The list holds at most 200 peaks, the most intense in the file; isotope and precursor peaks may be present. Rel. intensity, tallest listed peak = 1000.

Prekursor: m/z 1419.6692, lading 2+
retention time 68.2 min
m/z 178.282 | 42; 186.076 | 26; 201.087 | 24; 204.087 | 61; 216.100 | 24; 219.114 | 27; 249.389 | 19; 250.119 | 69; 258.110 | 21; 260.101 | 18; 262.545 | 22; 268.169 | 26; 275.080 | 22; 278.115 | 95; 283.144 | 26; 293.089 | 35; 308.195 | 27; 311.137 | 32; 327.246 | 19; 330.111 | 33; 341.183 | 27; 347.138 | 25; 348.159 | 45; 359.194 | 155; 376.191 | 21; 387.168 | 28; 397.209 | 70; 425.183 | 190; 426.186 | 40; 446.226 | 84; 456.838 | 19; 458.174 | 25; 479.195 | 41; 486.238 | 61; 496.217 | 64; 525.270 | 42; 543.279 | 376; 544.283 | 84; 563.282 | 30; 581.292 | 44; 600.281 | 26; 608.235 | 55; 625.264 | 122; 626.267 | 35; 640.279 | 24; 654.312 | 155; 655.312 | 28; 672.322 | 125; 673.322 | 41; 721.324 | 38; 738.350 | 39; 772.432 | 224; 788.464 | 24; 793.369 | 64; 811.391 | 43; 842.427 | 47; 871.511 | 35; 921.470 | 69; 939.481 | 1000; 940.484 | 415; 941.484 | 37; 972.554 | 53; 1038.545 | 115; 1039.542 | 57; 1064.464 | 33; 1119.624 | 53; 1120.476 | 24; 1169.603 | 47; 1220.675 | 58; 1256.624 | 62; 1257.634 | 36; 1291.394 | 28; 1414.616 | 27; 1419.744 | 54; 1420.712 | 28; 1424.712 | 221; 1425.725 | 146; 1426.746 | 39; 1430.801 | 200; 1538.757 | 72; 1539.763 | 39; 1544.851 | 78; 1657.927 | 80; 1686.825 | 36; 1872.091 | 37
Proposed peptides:
* NYFAEIEQSAFNPASMVPGIEPSPDK | 99%
PTMs: none
Chemical formula: C127H188N30O42S
Mass error: +0.7 ppm
Intensity explained: 73%
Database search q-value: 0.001
Observed mass: 2837.324 Da
Peaks accounted for:
y9	939.481
y9+i	940.484
y5	543.279
y14	1424.712
b3	425.183
y3	359.194
y6-H2O	654.312
y14+i	1425.725
y6	672.322
b5	625.264
y10	1038.545
b2	278.115
y5+i	544.283
y4	446.226
y15	1538.757
PGIE internal	397.209
y9-H2O	921.470
a2	250.119
b4	496.217
y12	1256.624
PASMV internal	486.238
y10+i	1039.542
b5-NH3	608.235
y8	842.427
FAE internal	348.159
PGIEPS internal	581.292
y5-H2O	525.270
b4-NH3	479.195
y6+i	673.322
b3+i	426.186
y15+i	1539.763
b6	738.350
b6-NH3	721.324
y9+2i	941.484
y12+i	1257.634
b5+i	626.267
b9-H2O	1064.464
YF internal	311.137
y6-H2O+i	655.312
PASM internal	387.168
y3-H2O	341.183
FA internal	219.114
YF-CO internal	283.144
QS internal	216.100
AE internal	201.087
EQ internal	258.110
b2-H2O	260.101

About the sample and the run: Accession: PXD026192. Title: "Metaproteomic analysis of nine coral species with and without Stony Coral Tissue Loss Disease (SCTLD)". Conditions of this sample: organism: Pseudodiploria strigosa; material: coral nubbin (tissue with skeleton). Peptides were generated by digestion with trypsin. Tandem mass spectra were obtained on Orbitrap Fusion Lumos.